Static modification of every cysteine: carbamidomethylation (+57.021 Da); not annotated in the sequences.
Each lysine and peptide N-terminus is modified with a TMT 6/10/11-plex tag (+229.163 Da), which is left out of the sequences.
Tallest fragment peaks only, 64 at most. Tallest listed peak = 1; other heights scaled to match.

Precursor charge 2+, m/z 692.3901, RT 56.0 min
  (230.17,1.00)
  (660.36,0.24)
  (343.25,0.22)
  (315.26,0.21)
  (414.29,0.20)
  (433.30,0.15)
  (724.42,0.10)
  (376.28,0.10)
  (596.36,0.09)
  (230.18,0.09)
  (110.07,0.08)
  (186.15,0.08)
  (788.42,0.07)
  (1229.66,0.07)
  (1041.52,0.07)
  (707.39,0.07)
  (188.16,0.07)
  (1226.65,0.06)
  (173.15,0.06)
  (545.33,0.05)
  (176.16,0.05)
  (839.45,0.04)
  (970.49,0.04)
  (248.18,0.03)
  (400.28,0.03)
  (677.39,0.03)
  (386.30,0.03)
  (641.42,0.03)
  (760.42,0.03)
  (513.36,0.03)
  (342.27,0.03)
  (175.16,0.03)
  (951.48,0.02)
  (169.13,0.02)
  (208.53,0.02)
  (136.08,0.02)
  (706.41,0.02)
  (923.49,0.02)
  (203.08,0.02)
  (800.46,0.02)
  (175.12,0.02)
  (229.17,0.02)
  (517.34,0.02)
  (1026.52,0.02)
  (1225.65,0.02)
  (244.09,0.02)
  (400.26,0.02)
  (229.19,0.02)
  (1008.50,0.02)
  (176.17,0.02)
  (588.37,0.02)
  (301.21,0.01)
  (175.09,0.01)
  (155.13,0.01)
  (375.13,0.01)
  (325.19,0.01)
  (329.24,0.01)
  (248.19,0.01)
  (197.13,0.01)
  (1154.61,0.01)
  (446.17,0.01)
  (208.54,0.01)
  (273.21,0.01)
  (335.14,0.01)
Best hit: IAMDQYGK
Probability correct: 99%
PTMs: only the fixed ones | Theoretical neutral mass: 1382.7634 Da | Matched intensity: 73% | Bonds covered: 7 of 7 | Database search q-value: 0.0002 | Taxon: Homo sapiens | Precursor neutral mass: 1382.766 Da | Stretches of unproven order: none
Fragment matches:
Imm-Y: 136.08
int. AM-CO: 175.09
int. AM: 203.08
cleaved tag: 230.17
int. DQ: 244.09
a1+: 315.26
b1+: 343.25
int. MDQ: 375.13
y1+: 376.28
a2+: 386.30
b2+: 414.29
y2+: 433.30
int. AMDQ: 446.17
a3+: 517.34
b3+: 545.33
y3+: 596.36
b4+: 660.36
y4-H2O+: 706.41
y4-NH3+: 707.39
y4+: 724.42
a5+: 760.42
b5+: 788.42
y5+: 839.45
a6+: 923.49
b6+: 951.48
y6+: 970.49
b7+: 1008.50
y7+: 1041.52

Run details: Sample: Homo sapiens. Experimental condition: run type: fraction series; material: cells; fraction: 5. Enzymatic digestion was performed using trypsin. Acquired on Q Exactive HF with HCD.